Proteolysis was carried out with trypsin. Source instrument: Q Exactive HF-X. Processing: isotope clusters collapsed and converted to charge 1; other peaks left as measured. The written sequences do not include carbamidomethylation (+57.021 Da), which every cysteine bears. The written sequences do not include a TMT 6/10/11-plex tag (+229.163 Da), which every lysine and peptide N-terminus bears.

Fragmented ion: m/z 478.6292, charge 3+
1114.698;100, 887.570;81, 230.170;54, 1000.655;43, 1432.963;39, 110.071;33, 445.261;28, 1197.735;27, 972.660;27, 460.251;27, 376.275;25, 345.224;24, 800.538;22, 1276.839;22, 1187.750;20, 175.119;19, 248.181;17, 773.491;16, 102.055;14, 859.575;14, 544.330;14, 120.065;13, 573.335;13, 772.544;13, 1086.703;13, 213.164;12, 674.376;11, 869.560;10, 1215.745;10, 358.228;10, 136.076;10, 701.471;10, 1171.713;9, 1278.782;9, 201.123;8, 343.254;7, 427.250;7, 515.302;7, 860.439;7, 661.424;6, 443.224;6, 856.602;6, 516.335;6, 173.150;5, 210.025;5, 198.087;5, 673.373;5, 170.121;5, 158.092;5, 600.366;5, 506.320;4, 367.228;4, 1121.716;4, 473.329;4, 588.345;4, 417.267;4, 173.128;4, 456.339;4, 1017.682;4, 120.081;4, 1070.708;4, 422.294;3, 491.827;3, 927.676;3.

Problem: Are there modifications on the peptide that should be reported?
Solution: No.

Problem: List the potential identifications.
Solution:
* KNVSINTVT: almost certain, 99%

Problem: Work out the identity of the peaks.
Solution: 102.055 y1-18, 120.065 y1, 201.123 y2-18, 230.170 whole tag, 491.827 b5-18^2, 701.471 b2, 772.544 a3, 800.538 b3, 859.575 a4, 869.560 b4-18, 887.570 b4, 972.660 a5, 1000.655 b5, 1086.703 a6, 1114.698 b6, 1187.750 a7, 1197.735 b7-18, 1215.745 b7